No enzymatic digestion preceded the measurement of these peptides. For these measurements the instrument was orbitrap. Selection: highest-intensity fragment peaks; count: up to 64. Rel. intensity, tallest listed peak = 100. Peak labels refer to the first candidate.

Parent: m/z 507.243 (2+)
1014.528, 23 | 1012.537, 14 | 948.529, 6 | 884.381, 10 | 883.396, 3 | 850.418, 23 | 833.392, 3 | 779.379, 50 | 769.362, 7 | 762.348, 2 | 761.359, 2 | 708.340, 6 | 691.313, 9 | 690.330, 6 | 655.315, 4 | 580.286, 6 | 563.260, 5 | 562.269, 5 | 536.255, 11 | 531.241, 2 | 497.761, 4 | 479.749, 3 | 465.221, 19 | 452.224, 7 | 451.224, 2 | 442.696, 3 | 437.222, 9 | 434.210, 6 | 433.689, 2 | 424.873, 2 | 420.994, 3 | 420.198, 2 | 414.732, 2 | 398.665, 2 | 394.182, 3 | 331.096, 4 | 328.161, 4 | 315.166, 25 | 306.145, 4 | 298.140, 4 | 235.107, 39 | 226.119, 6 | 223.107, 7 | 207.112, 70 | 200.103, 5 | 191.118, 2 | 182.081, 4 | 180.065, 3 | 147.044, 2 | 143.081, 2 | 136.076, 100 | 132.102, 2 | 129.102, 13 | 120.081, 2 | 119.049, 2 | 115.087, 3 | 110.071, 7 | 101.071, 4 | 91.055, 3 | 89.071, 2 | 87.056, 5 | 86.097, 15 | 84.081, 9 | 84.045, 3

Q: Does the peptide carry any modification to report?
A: None to report.

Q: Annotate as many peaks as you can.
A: 84.045 immonium Q-NH3, 101.071 immonium Q, 110.071 immonium H, 115.087 int(AA-CO), 136.076 immonium Y, 143.081 int(AA), 200.103 y2-H2O+, 207.112 a2+, 226.119 int(PQ), 235.107 b2+, 298.140 y3-NH3+, 306.145 b3+, 315.166 y3+, 328.161 int(AQQ), 394.182 int(QQH), 434.210 b4+, 452.224 y4+, 465.221 int(AQQH), 562.269 b5+, 563.260 y5-NH3+, 580.286 y5+, 691.313 y6-NH3+, 708.340 y6+, 762.348 y7-NH3+, 779.379 y7+, 833.392 y8-NH3+, 850.418 y8+

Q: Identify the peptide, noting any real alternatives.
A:
* YAAQQHPQA: secure

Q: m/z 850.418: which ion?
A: The ion y8+ gives the peak at m/z 850.418; it corresponds to the last 8 residues (AAQQHPQA), charge 1+.